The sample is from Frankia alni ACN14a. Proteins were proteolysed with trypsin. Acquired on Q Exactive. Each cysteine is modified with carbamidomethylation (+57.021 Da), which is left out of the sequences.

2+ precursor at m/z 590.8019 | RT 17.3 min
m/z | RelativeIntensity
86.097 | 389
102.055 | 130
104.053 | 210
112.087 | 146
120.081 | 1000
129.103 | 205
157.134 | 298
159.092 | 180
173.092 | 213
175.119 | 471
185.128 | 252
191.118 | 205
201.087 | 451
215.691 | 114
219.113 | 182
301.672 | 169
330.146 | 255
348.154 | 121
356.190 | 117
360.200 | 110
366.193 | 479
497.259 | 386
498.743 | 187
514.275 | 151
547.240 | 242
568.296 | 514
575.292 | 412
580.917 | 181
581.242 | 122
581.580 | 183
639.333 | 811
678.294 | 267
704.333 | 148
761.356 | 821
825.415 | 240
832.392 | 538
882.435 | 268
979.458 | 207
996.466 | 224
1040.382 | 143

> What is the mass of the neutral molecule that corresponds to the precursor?
1179.589 Da, where the mass equals 2 times (m/z − 1.00728).

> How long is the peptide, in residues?
The peptide is 11 residues long.

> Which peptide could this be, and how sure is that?
LANGWAAGHQR
Certainty: confident
Other possibilities: -

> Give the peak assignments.
86.10,imm. L/I
112.09,imm. R-17
157.13,a2
159.09,imm. W
175.12,y1
185.13,b2
356.19,b4
497.26,y4
498.74,y9^2
568.30,y5
639.33,y6
825.42,y7
882.44,y8
979.46,y9-17
Apparently also in the isolation window: EAFAGESQANR, charge 2, m/z 590.27; its peaks: b2 201.09, b3 348.15, y3 360.20, y5 575.29, y6 704.33, y7 761.36, y8 832.39